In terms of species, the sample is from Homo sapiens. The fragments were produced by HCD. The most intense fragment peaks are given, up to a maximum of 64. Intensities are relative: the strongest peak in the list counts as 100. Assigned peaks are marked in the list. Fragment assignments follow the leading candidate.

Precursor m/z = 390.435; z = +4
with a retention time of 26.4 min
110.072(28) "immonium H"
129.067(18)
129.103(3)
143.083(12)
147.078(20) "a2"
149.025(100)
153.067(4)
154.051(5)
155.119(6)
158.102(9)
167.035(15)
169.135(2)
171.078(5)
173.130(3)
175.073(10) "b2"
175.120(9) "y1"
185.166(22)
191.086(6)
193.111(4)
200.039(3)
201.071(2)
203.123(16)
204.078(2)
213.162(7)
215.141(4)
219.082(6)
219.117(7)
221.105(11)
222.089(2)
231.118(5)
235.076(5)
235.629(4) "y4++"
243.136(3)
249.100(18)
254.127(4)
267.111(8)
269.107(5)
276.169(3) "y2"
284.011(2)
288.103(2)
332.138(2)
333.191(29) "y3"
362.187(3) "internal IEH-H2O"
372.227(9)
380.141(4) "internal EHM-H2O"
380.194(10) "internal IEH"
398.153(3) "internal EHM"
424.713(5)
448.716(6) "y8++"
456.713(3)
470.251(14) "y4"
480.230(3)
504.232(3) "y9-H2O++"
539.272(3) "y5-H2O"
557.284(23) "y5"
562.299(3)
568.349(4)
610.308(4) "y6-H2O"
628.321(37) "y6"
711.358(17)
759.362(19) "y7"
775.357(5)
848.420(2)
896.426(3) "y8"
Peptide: SSM[Oxidation]VIEHMASHGTR
Confidence: 0.70
Also possible: SSMVIEHM[Oxidation]ASHGTR 0.30
From protein: Thioredoxin reductase 2, mitochondrial (TXNRD2, Q9NNW7) | Protein positions: 261-274 | Precursor neutral mass: 1557.711 Da